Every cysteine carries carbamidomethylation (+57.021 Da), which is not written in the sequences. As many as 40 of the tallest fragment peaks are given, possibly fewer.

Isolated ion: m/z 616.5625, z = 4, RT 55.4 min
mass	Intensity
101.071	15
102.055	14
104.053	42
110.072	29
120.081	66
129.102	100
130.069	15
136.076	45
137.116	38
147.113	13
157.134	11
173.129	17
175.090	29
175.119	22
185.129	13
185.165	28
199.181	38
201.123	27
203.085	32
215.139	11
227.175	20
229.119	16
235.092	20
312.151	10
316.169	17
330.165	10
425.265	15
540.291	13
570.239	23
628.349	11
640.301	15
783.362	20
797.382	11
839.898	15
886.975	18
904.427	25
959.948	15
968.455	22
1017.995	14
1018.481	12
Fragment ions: 104.05 = immonium M; 203.09 = b(2); 110.07 = immonium H; 175.09 = a(2); 904.43 = y(15)++; 968.46 = y(16)++; 175.12 = y(1); 783.36 = y(13)++; 316.17 = b(3); 101.07 = immonium Q; 425.27 = y(3); 839.90 = y(14)++; 959.95 = y(16)-NH3++; 102.06 = immonium E; 1018.00 = y(17)++; 540.29 = y(4); 797.38 = y(7); 330.17 = int ELS
Ranked matches:
* MALLVQELSSHRWDAADDIHR: firm
Modified residues: none | Chemical formula: C106H167N33O33S | Theoretical neutral mass: 2462.2125 Da | Error: +3.4 ppm | Protein's organism: Homo sapiens | Measured neutral mass: 2462.221 Da | Residues whose order the peaks leave open: M1-A2, S9-D14, A15-D17, I19-H20

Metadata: The sample analysed here came from Homo sapiens. Recorded for this sample: material: cell lysate; method: SILAC, Q Exactive; silac pair: MCF-10A vs MCF-7. Digested with trypsin. Fragmentation mode: HCD.